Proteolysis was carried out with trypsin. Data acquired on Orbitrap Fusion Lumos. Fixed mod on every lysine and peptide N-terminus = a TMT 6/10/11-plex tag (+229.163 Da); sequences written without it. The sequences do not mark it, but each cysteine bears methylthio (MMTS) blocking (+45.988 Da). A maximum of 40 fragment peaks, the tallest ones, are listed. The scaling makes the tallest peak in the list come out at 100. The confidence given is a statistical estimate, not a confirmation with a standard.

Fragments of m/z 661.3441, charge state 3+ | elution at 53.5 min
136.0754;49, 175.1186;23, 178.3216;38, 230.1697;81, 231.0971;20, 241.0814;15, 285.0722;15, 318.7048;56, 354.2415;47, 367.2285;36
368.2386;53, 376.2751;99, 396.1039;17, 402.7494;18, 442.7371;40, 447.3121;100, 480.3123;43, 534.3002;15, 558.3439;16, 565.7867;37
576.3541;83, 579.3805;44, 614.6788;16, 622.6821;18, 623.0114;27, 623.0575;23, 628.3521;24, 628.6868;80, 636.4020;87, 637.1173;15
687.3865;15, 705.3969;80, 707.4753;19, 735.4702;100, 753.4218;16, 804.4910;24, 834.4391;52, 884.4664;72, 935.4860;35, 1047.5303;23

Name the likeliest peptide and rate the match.
1. HLVGVCYTEEEAK, probability 99%

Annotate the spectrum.
136.0754: imm Y; 230.1697: tag ion; 231.0971: internal-TE; 318.7048: b4^2; 367.2285: b1; 368.2386: b5^2; 376.2751: y1; 442.7371: b6^2; 447.3121: y2; 480.3123: b2; 558.3439: y3-H2O; 565.7867: b8-H2O^2; 576.3541: y3; 579.3805: b3; 636.4020: b4; 687.3865: y4-H2O; 705.3969: y4; 707.4753: a5; 735.4702: b5; 834.4391: y5; 884.4664: b6; 935.4860: y6; 1047.5303: b7

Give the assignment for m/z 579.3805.
m/z 579.3805: b3, the first 3 residues (HLV), charge 1+.

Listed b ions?
b1, b2, b3, b4, b5, b6 and b7.